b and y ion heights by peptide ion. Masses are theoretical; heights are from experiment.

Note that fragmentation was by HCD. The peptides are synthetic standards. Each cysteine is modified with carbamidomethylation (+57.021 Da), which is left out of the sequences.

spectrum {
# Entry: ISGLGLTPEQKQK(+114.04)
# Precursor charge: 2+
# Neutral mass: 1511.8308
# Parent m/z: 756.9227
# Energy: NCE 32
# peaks
1) 201.12; 8 b2
2) 258.14; 21 b3
3) 261.16; 12 y1
4) 389.21; 7 y2
5) 428.25; 17 b5
6) 436.24; 8 y6++
7) 486.76; 3 y7++
8) 517.31; 21 y3
9) 541.33; 5 b6
10) 562.82; 2 b11++
11) 628.35; 9 y10++
12) 642.38; 3 b7
13) 645.37; 10 y4
14) 774.41; 5 y5
15) 871.46; 100 y6
16) 972.51; 44 y7
17) 1085.59; 8 y8
18) 1124.63; 3 b11
19) 1142.62; 23 y9
20) 1252.69; 3 b12
21) 1312.72; 3 y11
}

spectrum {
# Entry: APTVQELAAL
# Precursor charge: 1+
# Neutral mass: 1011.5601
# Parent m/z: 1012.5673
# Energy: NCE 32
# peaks
1) 169.10; 22 b2
2) 203.14; 4 y2
3) 270.14; 73 b3
4) 369.21; 47 b4
5) 497.27; 65 b5
6) 626.31; 100 b6
7) 739.40; 66 b7
8) 810.44; 41 b8
9) 881.47; 9 b9
}

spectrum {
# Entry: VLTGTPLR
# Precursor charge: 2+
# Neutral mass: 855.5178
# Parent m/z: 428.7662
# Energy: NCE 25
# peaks
1) 175.12; 1 y1
2) 213.16; 23 b2
3) 314.21; 2 b3
4) 322.69; 1 y6++
5) 379.23; 2 y7++
6) 385.26; 7 y3
7) 486.30; 4 y4
8) 543.32; 17 y5
9) 644.37; 100 y6
10) 757.46; 8 y7
}

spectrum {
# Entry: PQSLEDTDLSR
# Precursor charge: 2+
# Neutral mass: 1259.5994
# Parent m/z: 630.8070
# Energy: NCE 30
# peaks
1) 175.12; 5 y1
2) 226.12; 48 b2
3) 262.15; 3 y2
4) 313.15; 15 b3
5) 375.24; 12 y3
6) 426.23; 3 b4
7) 490.26; 5 y4
8) 555.28; 4 b5
9) 582.28; 4 y10++
10) 591.31; 18 y5
11) 670.30; 3 b6
12) 706.34; 21 y6
13) 835.38; 30 y7
14) 886.38; 2 b8
15) 948.46; 20 y8
16) 1035.50; 100 y9
17) 1163.55; 13 y10
}

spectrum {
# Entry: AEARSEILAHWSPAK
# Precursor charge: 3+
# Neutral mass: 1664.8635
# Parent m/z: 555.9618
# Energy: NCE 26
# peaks
1) 147.11; 100 y1
2) 201.09; 4 b2
3) 218.15; 7 y2
4) 315.20; 15 y3
5) 322.65; 4 b6++
6) 363.19; 44 y6++
7) 379.20; 6 b7++
8) 398.71; 19 y7++
9) 402.23; 19 y4
10) 435.74; 14 b8++
11) 455.25; 33 y8++
12) 471.26; 3 b9++
13) 539.79; 52 b10++
14) 576.31; 4 y10++
15) 588.31; 40 y5
16) 632.83; 21 b11++
17) 644.30; 18 b6
18) 676.34; 39 b12++
19) 724.87; 14 b13++
20) 725.37; 35 y6
21) 733.40; 10 y13++
22) 757.38; 28 b7
23) 760.39; 64 b14++
24) 796.41; 17 y7
25) 870.47; 17 b8
26) 909.49; 3 y8
27) 941.51; 31 b9
28) 1078.56; 4 b10
}

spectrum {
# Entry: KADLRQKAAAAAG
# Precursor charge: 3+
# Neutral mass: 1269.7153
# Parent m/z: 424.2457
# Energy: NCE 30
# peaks
1) 147.08; 56 y2
2) 200.14; 3 b2
3) 218.11; 5 y3
4) 315.17; 22 b3
5) 420.76; 3 b7++
6) 428.25; 1 b4
7) 456.27; 13 b8++
8) 478.79; 15 y10++
9) 491.79; 34 b9++
10) 527.31; 56 b10++
11) 536.30; 3 y11++
12) 562.83; 100 b11++
13) 571.82; 9 y12++
14) 584.35; 6 b5
15) 598.35; 8 b12++
16) 712.41; 3 b6
17) 911.54; 2 b8
18) 982.58; 2 b9
}

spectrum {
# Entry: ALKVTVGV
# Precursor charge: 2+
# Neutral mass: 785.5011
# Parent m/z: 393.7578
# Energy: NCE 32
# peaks
1) 118.09; 85 y1
2) 175.11; 100 y2
3) 185.13; 31 b2
4) 274.18; 4 y3
5) 313.22; 56 b3
6) 375.22; 4 y4
7) 412.29; 52 b4
8) 513.34; 32 b5
9) 602.39; 50 y6
10) 612.41; 11 b6
11) 669.43; 10 b7
12) 715.47; 7 y7
}

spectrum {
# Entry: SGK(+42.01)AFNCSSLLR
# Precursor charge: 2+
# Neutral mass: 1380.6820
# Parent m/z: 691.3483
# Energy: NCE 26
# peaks
1) 175.12; 15 y1
2) 288.20; 11 y2
3) 315.17; 93 b3
4) 368.19; 4 y6++
5) 386.20; 38 b4
6) 401.29; 6 y3
7) 488.32; 8 y4
8) 533.27; 14 b5
9) 534.27; 1 y9++
10) 575.35; 17 y5
11) 619.32; 28 y10++
12) 647.31; 5 b6
13) 647.83; 5 y11++
14) 735.38; 31 y6
15) 807.35; 3 b7
16) 849.42; 63 y7
17) 996.49; 100 y8
18) 1067.53; 99 y9
19) 1207.58; 1 b11
}

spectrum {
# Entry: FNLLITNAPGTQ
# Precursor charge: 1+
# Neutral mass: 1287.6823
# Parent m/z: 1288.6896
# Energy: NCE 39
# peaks
1) 147.08; 9 y1
2) 248.12; 9 y2
3) 262.12; 100 b2
4) 305.15; 3 y3
5) 375.20; 56 b3
6) 402.20; 28 y4
7) 473.24; 3 y5
8) 488.29; 6 b4
}

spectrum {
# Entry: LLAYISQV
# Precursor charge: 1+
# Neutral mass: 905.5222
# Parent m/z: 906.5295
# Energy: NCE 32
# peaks
1) 227.18; 47 b2
2) 246.14; 12 y2
3) 298.21; 100 b3
4) 333.18; 15 y3
5) 446.26; 4 y4
6) 461.28; 60 b4
7) 574.36; 8 b5
8) 609.32; 3 y5
9) 661.39; 3 b6
10) 789.45; 2 b7
}

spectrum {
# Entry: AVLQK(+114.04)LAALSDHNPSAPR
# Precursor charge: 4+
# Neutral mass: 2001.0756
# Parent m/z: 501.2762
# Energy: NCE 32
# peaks
1) 171.11; 34 b2
2) 175.12; 3 y1
3) 264.15; 5 y5++
4) 272.17; 11 y2
5) 284.20; 8 b3
6) 327.70; 3 b5++
7) 343.21; 7 y3
8) 365.18; 1 y10+++
9) 389.70; 20 y7++
10) 412.26; 4 b4
11) 430.24; 7 y4
12) 447.21; 8 y8++
13) 490.73; 49 y9++
14) 527.29; 100 y5
15) 530.95; 4 y14+++
16) 547.27; 45 y10++
17) 573.64; 6 y15+++
18) 582.79; 66 y11++
19) 611.33; 12 y16+++
20) 618.31; 67 y12++
21) 641.34; 36 y6
22) 654.39; 10 b5
23) 674.85; 25 y13++
24) 767.48; 5 b6
25) 778.40; 14 y7
26) 795.92; 16 y14++
27) 838.51; 2 b7
28) 859.95; 2 y15++
29) 893.42; 9 y8
30) 909.55; 2 b8
31) 980.45; 16 y9
32) 1093.54; 3 y10
33) 1164.58; 3 y11
34) 1235.61; 3 y12
}

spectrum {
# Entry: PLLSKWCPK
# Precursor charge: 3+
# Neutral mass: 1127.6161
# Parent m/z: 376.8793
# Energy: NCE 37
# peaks
1) 147.11; 26 y1
2) 211.14; 46 b2
3) 244.17; 100 y2
4) 324.23; 7 b3
5) 359.69; 5 y5++
6) 403.20; 8 y6++
7) 404.20; 60 y3
8) 411.26; 3 b4
9) 459.75; 2 y7++
10) 590.28; 37 y4
11) 718.37; 8 y5
12) 805.40; 22 y6
13) 918.49; 3 y7
}

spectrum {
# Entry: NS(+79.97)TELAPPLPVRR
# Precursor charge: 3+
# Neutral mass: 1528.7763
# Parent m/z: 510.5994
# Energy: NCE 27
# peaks
1) 175.12; 6 y1
2) 264.17; 5 y4++
3) 282.05; 11 b2
4) 369.24; 3 y6++
5) 417.77; 100 y7++
6) 453.29; 91 y8++
7) 509.83; 82 y9++
8) 512.14; 3 b4
9) 527.34; 9 y4
10) 574.35; 88 y10++
11) 624.87; 41 y11++
12) 737.48; 4 y6
13) 834.53; 4 y7
}

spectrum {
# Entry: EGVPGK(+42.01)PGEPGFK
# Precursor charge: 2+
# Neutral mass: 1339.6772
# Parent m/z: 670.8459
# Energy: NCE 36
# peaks
1) 147.11; 5 y1
2) 187.07; 27 b2
3) 286.14; 3 b3
4) 294.18; 7 y2
5) 351.20; 5 y3
6) 366.19; 2 y7++
7) 448.26; 81 y4
8) 451.24; 6 y8++
9) 528.28; 32 y10++
10) 577.30; 3 y5
11) 610.32; 1 b6
12) 634.32; 7 y6
13) 731.37; 100 y7
14) 901.48; 5 y8
15) 958.50; 13 y9
16) 1055.55; 17 y10
}